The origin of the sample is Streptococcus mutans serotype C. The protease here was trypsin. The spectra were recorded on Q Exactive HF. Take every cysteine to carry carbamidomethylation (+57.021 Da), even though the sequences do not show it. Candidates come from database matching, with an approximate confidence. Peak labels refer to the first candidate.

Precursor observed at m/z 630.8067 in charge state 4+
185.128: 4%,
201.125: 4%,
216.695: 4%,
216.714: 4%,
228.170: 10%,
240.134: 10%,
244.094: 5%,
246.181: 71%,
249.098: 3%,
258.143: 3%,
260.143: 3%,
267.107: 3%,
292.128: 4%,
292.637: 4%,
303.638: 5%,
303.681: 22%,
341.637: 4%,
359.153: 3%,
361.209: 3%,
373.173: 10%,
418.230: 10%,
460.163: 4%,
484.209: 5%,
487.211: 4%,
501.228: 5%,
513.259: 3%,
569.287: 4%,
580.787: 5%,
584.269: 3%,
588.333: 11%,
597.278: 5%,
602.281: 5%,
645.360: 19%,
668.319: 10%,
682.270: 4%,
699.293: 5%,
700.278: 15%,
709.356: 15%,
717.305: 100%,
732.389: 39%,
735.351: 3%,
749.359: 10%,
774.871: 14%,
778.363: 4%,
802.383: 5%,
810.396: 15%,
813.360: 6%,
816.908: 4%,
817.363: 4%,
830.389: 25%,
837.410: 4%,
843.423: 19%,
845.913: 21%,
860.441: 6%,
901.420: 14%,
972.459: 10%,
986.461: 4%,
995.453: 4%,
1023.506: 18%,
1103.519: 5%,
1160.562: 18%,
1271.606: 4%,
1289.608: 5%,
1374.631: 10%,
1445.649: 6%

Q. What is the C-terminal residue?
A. Lysine (K)

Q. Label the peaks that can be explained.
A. y2 +VK at 246.181; y3 +D at 361.209; y4 +G at 418.230; y6 +GL at 588.333; y7 +G at 645.360; y8 +S at 732.389; y9 +Q at 860.441; y10 +Y at 1023.506; y11 +H at 1160.562; y11++ at 580.787; y12 +E at 1289.608; y13++ +K at 709.356; y14++ +M at 774.871; y15++ +A at 810.396; y16++ +A at 845.913; b2 +KE at 258.143; b3 +D at 373.173; b4 +Q at 501.228; b5 +T at 602.281; b6 +D at 717.305; b6++ at 359.153; b7 +I at 830.389; b8 +A at 901.420; b9 +A at 972.459; b10 +M at 1103.519; b13++ +KEH at 749.359; b18++ at 995.453; y2-H2O at 228.170; y9-NH3 at 843.423; y12-H2O at 1271.606; y16-NH3++ at 837.410; b2-H2O at 240.134; b4-NH3 at 484.209; b5-H2O at 584.269; b5-H2O++ at 292.637; b6-H2O at 699.293; b6-NH3 at 700.278; b7-NH3 at 813.360; b18-H2O++ at 986.461; internal IA at 185.128; internal DQ at 244.094; internal EH-H2O at 249.098; internal MK at 260.143; internal EH at 267.107; internal YQ at 292.128; internal DQTD at 460.163

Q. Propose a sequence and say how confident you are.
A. KEDQTDIAAMKEHYQSGGLGDVK, near certain

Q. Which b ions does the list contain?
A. b2, b3, b4, b5, b6, b7, b8, b9, b10, b13 and b18.

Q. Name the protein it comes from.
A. Tryptophan--tRNA ligase (trpS, Q8DRR1), residues 257 to 279.